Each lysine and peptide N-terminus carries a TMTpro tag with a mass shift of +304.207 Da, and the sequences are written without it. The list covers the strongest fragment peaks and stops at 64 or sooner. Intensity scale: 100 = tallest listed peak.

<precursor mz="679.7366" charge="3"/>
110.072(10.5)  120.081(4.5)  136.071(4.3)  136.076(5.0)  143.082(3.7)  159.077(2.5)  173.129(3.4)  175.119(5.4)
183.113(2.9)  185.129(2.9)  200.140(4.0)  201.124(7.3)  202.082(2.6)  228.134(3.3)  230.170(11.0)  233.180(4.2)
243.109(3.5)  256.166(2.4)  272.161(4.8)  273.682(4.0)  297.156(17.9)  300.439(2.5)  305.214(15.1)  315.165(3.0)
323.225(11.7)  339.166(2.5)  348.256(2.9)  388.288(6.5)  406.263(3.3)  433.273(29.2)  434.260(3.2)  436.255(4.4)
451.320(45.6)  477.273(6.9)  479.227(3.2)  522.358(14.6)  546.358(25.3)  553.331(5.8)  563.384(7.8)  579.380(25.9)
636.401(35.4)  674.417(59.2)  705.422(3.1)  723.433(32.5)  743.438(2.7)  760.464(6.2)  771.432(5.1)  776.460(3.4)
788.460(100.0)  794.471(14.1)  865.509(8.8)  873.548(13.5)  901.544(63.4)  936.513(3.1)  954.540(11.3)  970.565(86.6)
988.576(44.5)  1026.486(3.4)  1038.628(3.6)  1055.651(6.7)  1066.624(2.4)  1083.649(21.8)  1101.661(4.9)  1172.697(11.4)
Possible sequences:
1. QLQNISLAAASGGAK (99%)
PTMs: only the fixed ones
Intensity explained: 84%
From protein: Cytoplasmic dynein 1 heavy chain 1 (DYNC1H1, Q14204)
Location: 4488-4502
Organism: Homo sapiens
Order not shown by the fragments: none
Annotated peaks: 451.320 -> y1, 522.358 -> y2, 579.380 -> y3, 636.401 -> y4, 723.433 -> y5, 794.471 -> y6, 865.509 -> y7, 433.273 -> b1, 546.358 -> b2, 674.417 -> b3, 788.460 -> b4, 901.544 -> b5, 988.576 -> b6, 1101.661 -> b7, 1172.697 -> b8, 705.422 -> y5-H2O, 776.460 -> y6-H2O, 771.432 -> b4-NH3, 970.565 -> b6-H2O, 1083.649 -> b7-H2O, 760.464 -> a4, 873.548 -> a5, 143.082 -> internal-AA, 159.077 -> internal-AS, 173.129 -> internal-IS-CO, 183.113 -> internal-IS-H2O, 185.129 -> internal-LA, 200.140 -> internal-NI-CO, 201.124 -> internal-IS, 202.082 -> internal-SGG, 228.134 -> internal-NI, 243.109 -> internal-QN, 256.166 -> internal-LAA, 272.161 -> internal-SLA, 297.156 -> internal-NIS-H2O, 315.165 -> internal-NIS, 305.214 -> cleaved tag

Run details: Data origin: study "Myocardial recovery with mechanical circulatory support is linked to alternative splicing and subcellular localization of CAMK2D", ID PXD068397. Material from Homo sapiens was analysed. Digestion was done with trypsin. What were the spectra measured on? Q Exactive HF-X. Note that fragments of known charge are reported as if singly charged.